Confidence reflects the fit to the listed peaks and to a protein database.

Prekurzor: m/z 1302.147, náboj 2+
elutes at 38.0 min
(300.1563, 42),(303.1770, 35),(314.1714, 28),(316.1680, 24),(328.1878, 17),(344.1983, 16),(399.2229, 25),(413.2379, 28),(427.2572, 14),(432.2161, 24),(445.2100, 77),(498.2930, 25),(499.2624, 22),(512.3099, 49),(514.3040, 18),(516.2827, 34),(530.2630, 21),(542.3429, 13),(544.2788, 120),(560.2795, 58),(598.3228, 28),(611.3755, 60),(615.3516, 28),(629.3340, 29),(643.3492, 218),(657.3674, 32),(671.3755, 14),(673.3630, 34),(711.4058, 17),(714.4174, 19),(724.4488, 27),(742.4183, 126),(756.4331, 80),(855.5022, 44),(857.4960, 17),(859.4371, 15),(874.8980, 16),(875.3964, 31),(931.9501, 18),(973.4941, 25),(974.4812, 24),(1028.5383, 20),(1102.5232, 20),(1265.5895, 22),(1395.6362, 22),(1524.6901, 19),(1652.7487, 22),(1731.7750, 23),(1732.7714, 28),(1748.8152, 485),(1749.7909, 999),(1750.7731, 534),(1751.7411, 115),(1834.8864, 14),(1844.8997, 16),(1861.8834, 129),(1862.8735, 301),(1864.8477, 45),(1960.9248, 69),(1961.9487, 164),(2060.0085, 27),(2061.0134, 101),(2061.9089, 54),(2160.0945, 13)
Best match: MLAEVVVLPQEEYENWIQEQR (99%)
Modifications: none
Formula: C116H179N29O37S
Protein: cytochrome-c oxidase (coxB, Q1CZF2)
Protein's organism: Myxococcus xanthus
Order not shown by the fragments: M1-A3, P9-E12, Q20-R21
Assignments: 303.1770 y_2 | 432.2161 y_3 | 560.2795 y_4 | 673.3630 y_5 | 859.4371 y_6 | 973.4941 y_7 | 1102.5232 y_8 | 1265.5895 y_9 | 874.8980 y_13++ | 1861.8834 y_14 | 1960.9248 y_15 | 2060.0085 y_16 | 316.1680 b_3 | 445.2100 b_4 | 544.2788 b_5 | 643.3492 b_6 | 742.4183 b_7 | 855.5022 b_8 | 1731.7750 y_13-NH3 | 516.2827 a_5 | 615.3516 a_6 | 714.4174 a_7 | 300.1563 internal AEV | 314.1714 internal LAE | 328.1878 internal EVV | 399.2229 internal AEVV | 413.2379 internal LAEV | 427.2572 internal EVVV | 875.3964 y_13++ 13C | 1732.7714 y_13-NH3 13C

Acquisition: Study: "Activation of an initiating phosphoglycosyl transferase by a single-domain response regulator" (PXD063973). Sample origin: Myxococcus xanthus DK 1622. The sample: strain: DK1622 background; material: cells. Digestion was done with trypsin. The instrument was Orbitrap Exploris 480, and the fragmentation method was HCD.